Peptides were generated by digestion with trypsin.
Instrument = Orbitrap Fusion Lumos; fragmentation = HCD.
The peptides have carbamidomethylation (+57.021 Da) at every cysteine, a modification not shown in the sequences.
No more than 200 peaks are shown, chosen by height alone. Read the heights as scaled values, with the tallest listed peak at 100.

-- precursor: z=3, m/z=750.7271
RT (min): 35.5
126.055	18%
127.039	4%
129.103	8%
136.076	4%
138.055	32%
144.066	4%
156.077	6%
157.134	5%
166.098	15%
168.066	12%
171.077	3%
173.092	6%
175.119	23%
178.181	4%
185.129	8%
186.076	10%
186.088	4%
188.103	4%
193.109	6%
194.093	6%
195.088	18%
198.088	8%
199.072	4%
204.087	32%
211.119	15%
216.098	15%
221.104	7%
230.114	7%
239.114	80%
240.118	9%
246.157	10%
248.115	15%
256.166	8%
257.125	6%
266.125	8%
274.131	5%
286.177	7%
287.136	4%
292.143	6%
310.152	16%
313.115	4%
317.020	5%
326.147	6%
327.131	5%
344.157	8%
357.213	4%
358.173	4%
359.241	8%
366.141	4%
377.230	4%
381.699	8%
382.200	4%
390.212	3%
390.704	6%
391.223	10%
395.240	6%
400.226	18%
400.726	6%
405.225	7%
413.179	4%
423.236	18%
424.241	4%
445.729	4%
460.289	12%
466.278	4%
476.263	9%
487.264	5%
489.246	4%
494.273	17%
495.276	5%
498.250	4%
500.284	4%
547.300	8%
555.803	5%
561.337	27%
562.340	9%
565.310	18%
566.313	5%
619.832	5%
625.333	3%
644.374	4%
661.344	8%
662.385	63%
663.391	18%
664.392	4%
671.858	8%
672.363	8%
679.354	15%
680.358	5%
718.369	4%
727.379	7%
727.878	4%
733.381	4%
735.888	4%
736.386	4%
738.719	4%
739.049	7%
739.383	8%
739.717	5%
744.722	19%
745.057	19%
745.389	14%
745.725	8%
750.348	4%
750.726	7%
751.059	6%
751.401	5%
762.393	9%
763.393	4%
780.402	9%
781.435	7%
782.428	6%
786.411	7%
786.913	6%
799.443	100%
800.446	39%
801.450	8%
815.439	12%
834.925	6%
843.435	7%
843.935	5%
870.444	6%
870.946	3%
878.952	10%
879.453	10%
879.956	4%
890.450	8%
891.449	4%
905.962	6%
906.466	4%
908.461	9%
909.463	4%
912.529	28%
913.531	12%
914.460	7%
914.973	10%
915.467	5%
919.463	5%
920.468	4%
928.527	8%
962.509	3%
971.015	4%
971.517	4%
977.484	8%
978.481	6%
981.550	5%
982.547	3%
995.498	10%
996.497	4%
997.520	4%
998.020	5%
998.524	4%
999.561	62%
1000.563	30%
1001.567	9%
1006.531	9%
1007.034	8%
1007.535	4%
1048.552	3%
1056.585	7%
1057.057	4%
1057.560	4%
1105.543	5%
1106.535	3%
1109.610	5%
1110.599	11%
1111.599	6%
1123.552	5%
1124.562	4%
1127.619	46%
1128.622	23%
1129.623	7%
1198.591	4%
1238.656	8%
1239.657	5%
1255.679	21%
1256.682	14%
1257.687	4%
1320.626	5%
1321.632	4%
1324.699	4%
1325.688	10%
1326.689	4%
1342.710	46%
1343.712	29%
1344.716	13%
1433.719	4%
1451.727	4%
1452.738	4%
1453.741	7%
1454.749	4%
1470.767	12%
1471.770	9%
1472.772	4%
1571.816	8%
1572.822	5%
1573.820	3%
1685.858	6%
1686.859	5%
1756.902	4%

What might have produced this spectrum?
1. HTALAANTQSQQSIHTTTLAR (confidence 0.99)

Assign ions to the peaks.
y1: 175.119
y2: 246.157
y3: 359.241
y4: 460.289
y5: 561.337
y6: 662.385
y7: 799.443
y7(2+): 400.226
y8: 912.529
y9: 999.561
y9(2+): 500.284
y10: 1127.619
y11: 1255.679
y12: 1342.710
y12(2+): 671.858
y13: 1470.767
y13(2+): 735.888
y14: 1571.816
y14(2+): 786.411
y15: 1685.858
y15(2+): 843.435
y16: 1756.902
y16(2+): 878.952
y18(2+): 971.015
y19(2+): 1006.531
y20(2+): 1057.057
b2: 239.114
b3: 310.152
b4: 423.236
b5: 494.273
b6: 565.310
b7: 679.354
b8: 780.402
b8(2+): 390.704
b9: 908.461
b10: 995.498
b10(2+): 498.250
b11: 1123.552
b14: 1451.727
y6-18: 644.374
y7-18: 781.435
y7-18(2+): 391.223
y9-18: 981.550
y10-18: 1109.610
y10-17: 1110.599
y10-17(2+): 555.803
y11-17: 1238.656
y11-17(2+): 619.832
y12-18: 1324.699
y12-17: 1325.688
y13-17: 1453.741
y13-17(2+): 727.379
y15-17(2+): 834.925
y16-17(2+): 870.444
y17-17(2+): 905.962
y19-18(2+): 997.520
b2-18: 221.104
b3-18: 292.143
b4-18: 405.225
b5-18: 476.263
b6-18: 547.300
b7-18: 661.344
b8-18: 762.393
b8-18(2+): 381.699
b9-18: 890.450
b9-18(2+): 445.729
b10-18: 977.484
b10-18(2+): 489.246
b11-18: 1105.543
b13-18: 1320.626
b14-18: 1433.719
a2: 211.119
a4: 395.240
a5: 466.278
precursor-18(3+): 744.722
precursor(3+): 750.726
int(AL-28): 157.134
int(TA): 173.092
int(AL): 185.129
int(AN): 186.088
int(NT-28): 188.103
int(NT-18): 198.088
int(NT): 216.098
int(TQ): 230.114
int(ALA): 256.166
int(QQ): 257.125
int(TAL): 286.177
int(ANT): 287.136
int(NTQ-18): 326.147
int(NTQ): 344.157
int(TALA): 357.213
int(AANT): 358.173
b2 M+1: 240.118
b8-18(2+) M+1: 382.200
y7(2+) M+1: 400.726
b4 M+1: 424.241
b5 M+1: 495.276
y5 M+1: 562.340
b6 M+1: 566.313
y6 M+1: 663.391
y6 M+2: 664.392
y12(2+) M+1: 672.363
b7 M+1: 680.358
y13-17(2+) M+1: 727.878
y13(2+) M+1: 736.386
precursor-18(3+) M+1: 745.057
precursor-18(3+) M+2: 745.389
precursor-18(3+) M+3: 745.725
precursor(3+) M+1: 751.059
b8-18 M+1: 763.393
y14(2+) M+1: 786.913
y7 M+1: 800.446
y7 M+2: 801.450
y15(2+) M+1: 843.935
y16-17(2+) M+1: 870.946
y16(2+) M+1: 879.453
y16(2+) M+2: 879.956
b9-18 M+1: 891.449
y17-17(2+) M+1: 906.466
b9 M+1: 909.463
y8 M+1: 913.531
y18(2+) M+1: 971.517
b10-18 M+1: 978.481
y9-18 M+1: 982.547
b10 M+1: 996.497
y19-18(2+) M+1: 998.020
y19-18(2+) M+2: 998.524
y9 M+1: 1000.563
y9 M+2: 1001.567
y19(2+) M+1: 1007.034
y19(2+) M+2: 1007.535
y20(2+) M+1: 1057.560
y10-17 M+1: 1111.599
b11 M+1: 1124.562
y10 M+1: 1128.622
y10 M+2: 1129.623
y11-17 M+1: 1239.657
y11 M+1: 1256.682
y11 M+2: 1257.687
b13-18 M+1: 1321.632
y12-17 M+1: 1326.689
y12 M+1: 1343.712
y12 M+2: 1344.716
b14 M+1: 1452.738
y13-17 M+1: 1454.749
y13 M+1: 1471.770
y13 M+2: 1472.772
y14 M+1: 1572.822
y14 M+2: 1573.820
y15 M+1: 1686.859